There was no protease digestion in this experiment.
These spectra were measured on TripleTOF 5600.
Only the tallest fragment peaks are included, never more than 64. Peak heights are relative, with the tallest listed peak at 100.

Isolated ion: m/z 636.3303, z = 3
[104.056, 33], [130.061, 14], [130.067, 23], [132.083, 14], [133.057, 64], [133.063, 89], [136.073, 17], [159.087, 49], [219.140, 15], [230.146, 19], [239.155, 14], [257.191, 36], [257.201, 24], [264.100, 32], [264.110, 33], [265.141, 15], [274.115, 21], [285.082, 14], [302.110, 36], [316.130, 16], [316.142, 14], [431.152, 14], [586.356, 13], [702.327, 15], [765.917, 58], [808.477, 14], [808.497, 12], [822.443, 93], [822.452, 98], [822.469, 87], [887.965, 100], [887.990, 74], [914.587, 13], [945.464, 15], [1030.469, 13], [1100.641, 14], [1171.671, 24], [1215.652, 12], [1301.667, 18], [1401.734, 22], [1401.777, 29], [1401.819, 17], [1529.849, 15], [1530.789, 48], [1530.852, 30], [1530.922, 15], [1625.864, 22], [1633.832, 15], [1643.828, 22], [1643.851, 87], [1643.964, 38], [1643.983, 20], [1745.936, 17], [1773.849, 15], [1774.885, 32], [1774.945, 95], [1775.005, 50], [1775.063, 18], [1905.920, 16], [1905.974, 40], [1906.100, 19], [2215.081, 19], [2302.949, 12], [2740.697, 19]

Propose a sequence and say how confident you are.
TKKVEKTVWDWELMN
How sure: almost certain
Alternatives: none

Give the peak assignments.
- y1, 133.063
- b2, 230.146
- y2, 264.100
- internal-DWE, 431.152
- b5, 586.356
- b12^2+, 765.917
- b13^2+, 822.443
- b14^2+, 887.965
- b8, 914.587
- b9, 1100.641
- b10, 1215.652
- b11, 1401.734
- b12, 1530.789
- b13-18, 1625.864
- b13, 1643.851
- b14, 1774.945